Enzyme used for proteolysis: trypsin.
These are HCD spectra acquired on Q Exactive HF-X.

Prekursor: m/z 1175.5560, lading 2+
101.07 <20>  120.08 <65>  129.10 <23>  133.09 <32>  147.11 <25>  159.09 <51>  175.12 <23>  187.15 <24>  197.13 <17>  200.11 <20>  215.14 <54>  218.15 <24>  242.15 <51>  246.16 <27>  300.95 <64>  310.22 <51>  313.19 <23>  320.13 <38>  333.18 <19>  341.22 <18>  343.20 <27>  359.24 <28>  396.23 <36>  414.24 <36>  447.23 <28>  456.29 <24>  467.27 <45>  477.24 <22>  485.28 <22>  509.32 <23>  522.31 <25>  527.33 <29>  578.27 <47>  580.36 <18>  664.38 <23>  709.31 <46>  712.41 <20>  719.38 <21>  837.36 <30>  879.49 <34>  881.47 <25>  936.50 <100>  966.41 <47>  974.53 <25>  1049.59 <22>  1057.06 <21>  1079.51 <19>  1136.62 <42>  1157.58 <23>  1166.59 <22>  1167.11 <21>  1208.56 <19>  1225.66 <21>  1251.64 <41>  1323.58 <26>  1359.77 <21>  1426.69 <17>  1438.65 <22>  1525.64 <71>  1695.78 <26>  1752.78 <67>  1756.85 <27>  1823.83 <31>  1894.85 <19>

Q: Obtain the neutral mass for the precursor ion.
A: The calculation (m/z − 1.00728) × 2 returns 2349.097 Da.

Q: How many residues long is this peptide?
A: Its length is 22 residues.

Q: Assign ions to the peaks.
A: [(147.11, "y1 +K"), (218.15, "y2 +A"), (333.18, "y3 +D"), (447.23, "y4 +N"), (578.27, "y5 +M"), (709.31, "y6 +M"), (837.36, "y7 +Q"), (966.41, "y8 +E"), (1079.51, "y9 +I"), (1208.56, "y10 +E"), (1323.58, "y11 +D"), (1525.64, "y13 +SD"), (1752.78, "y16 +GGL"), (1823.83, "y17 +A"), (1894.85, "y18 +A"), (215.14, "b2 +IT"), (456.29, "b4 +IQ"), (527.33, "b5 +A"), (712.41, "b8 +AGG"), (129.10, "y1-18"), (197.13, "b2-18"), (310.22, "b3-18"), (509.32, "b5-18"), (580.36, "b6-18"), (187.15, "a2"), (200.11, "internal-AAG"), (313.19, "internal-IQA"), (343.20, "internal-TIQ"), (414.24, "internal-TIQA"), (101.07, "Q immonium")]

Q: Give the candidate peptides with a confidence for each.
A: ITIQAAGGLSDDEIEQMMNDAK - 0.90

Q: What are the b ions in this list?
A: b2, b4, b5 and b8.